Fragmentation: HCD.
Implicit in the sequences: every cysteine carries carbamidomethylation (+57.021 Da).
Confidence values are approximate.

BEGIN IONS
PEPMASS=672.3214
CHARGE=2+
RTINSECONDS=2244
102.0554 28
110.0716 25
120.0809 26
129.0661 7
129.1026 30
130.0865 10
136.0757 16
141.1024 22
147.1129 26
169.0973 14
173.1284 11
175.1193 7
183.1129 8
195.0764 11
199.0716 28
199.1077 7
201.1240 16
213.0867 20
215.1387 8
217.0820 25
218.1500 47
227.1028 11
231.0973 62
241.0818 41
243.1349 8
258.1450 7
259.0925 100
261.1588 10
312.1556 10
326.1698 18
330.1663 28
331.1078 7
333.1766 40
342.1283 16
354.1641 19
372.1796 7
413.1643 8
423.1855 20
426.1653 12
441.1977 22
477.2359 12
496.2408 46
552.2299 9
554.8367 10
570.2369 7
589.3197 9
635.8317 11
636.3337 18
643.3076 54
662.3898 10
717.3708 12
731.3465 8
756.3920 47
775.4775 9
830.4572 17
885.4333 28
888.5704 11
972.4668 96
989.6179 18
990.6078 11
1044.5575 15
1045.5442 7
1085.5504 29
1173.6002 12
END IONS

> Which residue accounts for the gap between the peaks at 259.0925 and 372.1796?
The gap is 113.0871, which matches leucine or isoleucine (L/I), residue mass 113.0841.

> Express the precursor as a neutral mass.
By the relation M = (m/z − 1.00728) × 2, M is 1342.628 Da.

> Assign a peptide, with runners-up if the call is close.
{"EEISELFYDAK": "confident"}

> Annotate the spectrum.
102.0554 -> a1, 120.0809 -> imm F, 129.1026 -> y1-H2O, 130.0865 -> y1-NH3, 136.0757 -> imm Y, 147.1129 -> y1, 199.0716 -> int(SE-H2O), 201.1240 -> y2-NH3, 215.1387 -> int(EI-CO), 217.0820 -> int(SE), 218.1500 -> y2, 231.0973 -> a2, 241.0818 -> b2-H2O, 243.1349 -> int(EI), 259.0925 -> b2, 261.1588 -> int(LF), 312.1556 -> int(EIS-H2O), 330.1663 -> int(EIS), 333.1766 -> y3, 354.1641 -> b3-H2O, 372.1796 -> b3, 426.1653 -> int(FYD), 441.1977 -> b4-H2O, 477.2359 -> int(SELF), 496.2408 -> y4, 570.2369 -> b5-H2O, 643.3076 -> y5, 756.3920 -> y6, 885.4333 -> y7, 972.4668 -> y8, 1085.5504 -> y9

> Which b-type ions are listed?
b2 and b3.

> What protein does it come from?
RuvB-like 1 (RUVBL1, Q9Y265), residues 431 to 441.

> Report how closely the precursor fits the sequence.
The calculated m/z is 672.3219, so the error is -0.8 ppm.

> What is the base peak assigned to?
At m/z 259.0925: b2, corresponding to the first 2 residues (EE), charge 1+.